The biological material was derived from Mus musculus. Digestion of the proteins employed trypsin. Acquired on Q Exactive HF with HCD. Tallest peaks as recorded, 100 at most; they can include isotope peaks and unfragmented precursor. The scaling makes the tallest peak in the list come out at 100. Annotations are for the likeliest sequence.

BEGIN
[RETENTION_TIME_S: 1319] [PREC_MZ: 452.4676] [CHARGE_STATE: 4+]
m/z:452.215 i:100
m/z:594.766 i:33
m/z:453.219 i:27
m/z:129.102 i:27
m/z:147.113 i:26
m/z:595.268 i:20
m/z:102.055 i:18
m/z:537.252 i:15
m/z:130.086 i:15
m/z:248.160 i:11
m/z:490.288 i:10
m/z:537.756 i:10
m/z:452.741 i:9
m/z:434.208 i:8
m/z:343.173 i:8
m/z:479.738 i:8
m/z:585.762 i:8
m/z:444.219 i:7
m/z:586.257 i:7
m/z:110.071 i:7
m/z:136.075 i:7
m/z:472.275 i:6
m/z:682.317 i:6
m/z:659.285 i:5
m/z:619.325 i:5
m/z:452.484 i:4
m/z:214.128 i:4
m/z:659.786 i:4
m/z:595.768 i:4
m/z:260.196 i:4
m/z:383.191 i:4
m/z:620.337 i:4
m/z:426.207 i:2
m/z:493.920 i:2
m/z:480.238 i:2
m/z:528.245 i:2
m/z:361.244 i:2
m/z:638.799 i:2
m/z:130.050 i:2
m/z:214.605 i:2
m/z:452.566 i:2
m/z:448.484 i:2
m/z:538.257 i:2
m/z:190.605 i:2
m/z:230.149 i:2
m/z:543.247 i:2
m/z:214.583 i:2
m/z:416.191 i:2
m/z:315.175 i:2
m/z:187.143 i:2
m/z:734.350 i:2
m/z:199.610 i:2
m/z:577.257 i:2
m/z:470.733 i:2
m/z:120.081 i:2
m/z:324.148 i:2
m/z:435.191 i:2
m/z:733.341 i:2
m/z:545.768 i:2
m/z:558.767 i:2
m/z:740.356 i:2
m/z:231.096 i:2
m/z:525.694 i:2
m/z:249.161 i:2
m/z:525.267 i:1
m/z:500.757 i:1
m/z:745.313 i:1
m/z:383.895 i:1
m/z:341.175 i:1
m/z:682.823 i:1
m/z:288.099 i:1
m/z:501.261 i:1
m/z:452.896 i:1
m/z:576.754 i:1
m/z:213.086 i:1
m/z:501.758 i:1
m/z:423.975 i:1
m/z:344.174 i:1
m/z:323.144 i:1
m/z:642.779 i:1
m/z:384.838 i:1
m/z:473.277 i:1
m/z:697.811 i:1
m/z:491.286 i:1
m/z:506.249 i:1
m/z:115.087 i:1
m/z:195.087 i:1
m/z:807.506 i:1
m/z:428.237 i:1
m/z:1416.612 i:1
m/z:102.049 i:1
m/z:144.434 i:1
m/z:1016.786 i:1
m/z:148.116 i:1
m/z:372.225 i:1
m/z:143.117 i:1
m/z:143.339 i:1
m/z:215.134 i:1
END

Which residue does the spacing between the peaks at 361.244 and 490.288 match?
They sit 129.044 apart, and that matches glutamate (E) (residue mass 129.043).

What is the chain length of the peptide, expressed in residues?
16 residues.

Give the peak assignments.
* 147.113 = y1
* 260.196 = y2
* 361.244 = y3
* 490.288 = y4
* 619.325 = y5
* 734.350 = y6
* 638.799 = y11++
* 426.207 = y11+++
* 682.317 = y12++
* 214.128 = b2
* 343.173 = b3
* 444.219 = b4
* 479.738 = b9++
* 537.252 = b10++
* 594.766 = b11++
* 659.285 = b12++
* 129.102 = y1-H2O
* 130.086 = y1-NH3
* 472.275 = y4-H2O
* 416.191 = y7-H2O++
* 470.733 = b9-H2O++
* 528.245 = b10-H2O++
* 585.762 = b11-H2O++
* 315.175 = a3
* 213.086 = internal-ET-H2O
* 231.096 = internal-ET
* 102.055 = imm(E)
* 148.116 = y1 isotope
* 215.134 = b2 isotope
* 344.174 = b3 isotope
* 473.277 = y4-H2O isotope
* 480.238 = b9++ isotope
* 491.286 = y4 isotope
* 537.756 = b10++ isotope
* 538.257 = b10++ 2nd isotope
* 595.268 = b11++ isotope
* 595.768 = b11++ 2nd isotope
* 659.786 = b12++ isotope
* 682.823 = y12++ isotope

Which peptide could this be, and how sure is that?
RGETSGRVDDN[Deamidated]EETIK
Match confidence: confident

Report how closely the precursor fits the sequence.
A theoretical m/z of 452.4671 puts the error at +1.2 ppm.

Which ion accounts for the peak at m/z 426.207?
The m/z 426.207 peak is y11+++, meaning the last 11 residues (GRVDDNEETIK), charge 3+.

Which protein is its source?
Adenylate kinase isoenzyme 1 (Ak1, Q9R0Y5), residues 132 to 147.